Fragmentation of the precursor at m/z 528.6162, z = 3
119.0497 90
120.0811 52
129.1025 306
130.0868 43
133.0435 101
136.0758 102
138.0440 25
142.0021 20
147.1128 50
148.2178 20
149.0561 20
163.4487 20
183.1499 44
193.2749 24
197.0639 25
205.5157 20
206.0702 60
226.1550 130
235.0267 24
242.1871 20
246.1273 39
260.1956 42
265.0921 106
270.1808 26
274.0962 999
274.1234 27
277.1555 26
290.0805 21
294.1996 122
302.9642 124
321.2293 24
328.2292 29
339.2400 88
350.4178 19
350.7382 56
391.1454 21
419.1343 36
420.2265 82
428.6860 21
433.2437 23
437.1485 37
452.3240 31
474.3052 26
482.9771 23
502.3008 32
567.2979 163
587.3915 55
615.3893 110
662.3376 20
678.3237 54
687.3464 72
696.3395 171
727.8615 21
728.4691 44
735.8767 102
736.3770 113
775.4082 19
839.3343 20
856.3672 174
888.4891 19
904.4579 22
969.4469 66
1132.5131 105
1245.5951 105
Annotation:
147.11	y1 +K
260.20	y2 +L
420.23	y3 +C[Carbamidomethyl]
567.30	y4 +F
696.34	y5 +E
856.37	y6 +C[Carbamidomethyl]
428.69	y6²⁺
969.45	y7 +L
1132.51	y8 +Y
1245.60	y9 +L
687.35	y10²⁺ +K
735.88	y11²⁺ +P
339.24	b3 +LPK
452.32	b4 +L
615.39	b5 +Y
728.47	b6 +L
888.49	b7 +C[Carbamidomethyl]
129.10	y1-H2O
130.09	y1-NH3
242.19	y2-H2O
678.32	y5-H2O
839.33	y6-NH3
321.23	b3-H2O
183.15	a2
587.39	a5
419.13	C[Carbamidomethyl]EF-H2O internal
437.15	C[Carbamidomethyl]EF internal
502.30	PKLY internal
120.08	imm. F
133.04	imm. C(cam)
136.08	imm. Y
736.38	y11²⁺+i
Proposed peptides:
1. LPKLYLC[Carbamidomethyl]EFC[Carbamidomethyl]LK: 99%
Intensity explained: 53% | Cleavages seen: 11 of 11 | Measured neutral mass: 1582.827 Da | Residues the ladder does not order: none

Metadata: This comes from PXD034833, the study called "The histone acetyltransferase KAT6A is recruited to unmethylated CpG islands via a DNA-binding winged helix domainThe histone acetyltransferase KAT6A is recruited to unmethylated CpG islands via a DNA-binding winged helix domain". Taxonomy: Homo sapiens. Peptides were generated by digestion with trypsin. Run on Q Exactive HF, fragmented with HCD.